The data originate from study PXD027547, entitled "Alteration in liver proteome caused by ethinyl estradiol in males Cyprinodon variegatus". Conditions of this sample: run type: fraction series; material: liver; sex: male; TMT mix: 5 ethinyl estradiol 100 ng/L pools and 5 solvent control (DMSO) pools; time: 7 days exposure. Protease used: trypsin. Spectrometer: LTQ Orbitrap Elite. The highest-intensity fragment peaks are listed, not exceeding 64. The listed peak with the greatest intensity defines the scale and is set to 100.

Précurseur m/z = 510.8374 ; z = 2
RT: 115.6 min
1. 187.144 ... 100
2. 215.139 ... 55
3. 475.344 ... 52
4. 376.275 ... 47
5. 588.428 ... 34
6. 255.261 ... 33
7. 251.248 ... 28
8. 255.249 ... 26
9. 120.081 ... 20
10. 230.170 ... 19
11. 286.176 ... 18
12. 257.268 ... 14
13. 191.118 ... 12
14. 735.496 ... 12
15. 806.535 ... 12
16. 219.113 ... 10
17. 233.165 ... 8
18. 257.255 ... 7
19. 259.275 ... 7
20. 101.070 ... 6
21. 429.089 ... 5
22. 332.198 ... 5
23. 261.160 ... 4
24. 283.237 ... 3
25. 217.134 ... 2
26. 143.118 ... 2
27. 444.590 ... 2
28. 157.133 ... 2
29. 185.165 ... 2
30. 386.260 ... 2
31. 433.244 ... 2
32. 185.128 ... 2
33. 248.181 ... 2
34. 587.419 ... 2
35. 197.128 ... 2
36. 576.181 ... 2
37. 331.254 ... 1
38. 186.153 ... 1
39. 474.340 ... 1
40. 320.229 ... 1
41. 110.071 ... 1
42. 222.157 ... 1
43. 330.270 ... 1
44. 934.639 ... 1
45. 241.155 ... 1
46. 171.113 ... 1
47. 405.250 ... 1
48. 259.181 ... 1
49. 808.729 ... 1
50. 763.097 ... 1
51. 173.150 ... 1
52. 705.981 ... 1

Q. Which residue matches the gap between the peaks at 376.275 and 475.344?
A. A gap of 99.069 fits valine (V), residue mass 99.068.

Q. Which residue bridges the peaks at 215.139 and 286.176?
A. The gap is 71.037, which matches alanine (A), residue mass 71.037.

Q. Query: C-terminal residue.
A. Lysine (K).

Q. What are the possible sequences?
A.
  TLAFLVK[TMT6plex] [98%]

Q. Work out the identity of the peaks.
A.
  376.275 y1 +K[TMT6plex]
  475.344 y2 +V
  588.428 y3 +L
  735.496 y4 +F
  806.535 y5 +A
  215.139 b2 +TL
  286.176 b3 +A
  433.244 b4 +F
  197.128 b2-H2O
  187.144 a2
  405.250 a4
  157.133 int. LA-CO
  185.128 int. LA
  191.118 int. AF-CO
  219.113 int. AF
  233.165 int. FL-CO
  261.160 int. FL
  332.198 int. LAF
  120.081 immonium F
  230.170 tag ion

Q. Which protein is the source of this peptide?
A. N-acetyltaurine hydrolase (A0A3Q2EGX4), residues 280 to 286.

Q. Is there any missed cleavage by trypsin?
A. No, none.